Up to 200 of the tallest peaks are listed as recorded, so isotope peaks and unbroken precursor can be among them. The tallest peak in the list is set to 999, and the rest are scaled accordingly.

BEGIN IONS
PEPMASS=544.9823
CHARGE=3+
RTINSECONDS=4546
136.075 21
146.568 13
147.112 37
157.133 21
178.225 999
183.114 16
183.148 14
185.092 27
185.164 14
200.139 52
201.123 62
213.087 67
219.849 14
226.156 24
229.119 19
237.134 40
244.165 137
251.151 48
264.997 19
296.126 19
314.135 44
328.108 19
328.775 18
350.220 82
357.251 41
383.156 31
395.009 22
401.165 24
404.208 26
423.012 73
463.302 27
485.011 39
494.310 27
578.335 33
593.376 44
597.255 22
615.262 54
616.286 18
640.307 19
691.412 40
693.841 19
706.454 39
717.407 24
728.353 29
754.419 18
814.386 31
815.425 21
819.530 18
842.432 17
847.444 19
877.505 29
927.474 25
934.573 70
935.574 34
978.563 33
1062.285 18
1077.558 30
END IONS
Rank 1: AKPDTSVDLLVHLPK, 0.99
Formula: C74H125N19O22
Mass error: +0.3 ppm
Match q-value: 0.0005
Residues whose order the peaks leave open: A1-K2, P3-V7
Fragment ions:
147.112 y1
183.114 b2-NH3
200.139 b2
226.156 y2-H2O
244.165 y2
357.251 y3
494.310 y4
593.376 y5
706.454 y6
717.407 y13 2+
814.386 b8
819.530 y7
927.474 b9
934.573 y8
935.574 y8 iso1

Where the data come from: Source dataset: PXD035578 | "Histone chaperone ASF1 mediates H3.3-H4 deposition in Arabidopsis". Taxonomy: Arabidopsis thaliana. Experimental condition: strain: Col-0; method: IP-MS, 140 min gradient, Orbitrap. The peptides come from proteins digested with trypsin. Method used for fragmentation: HCD.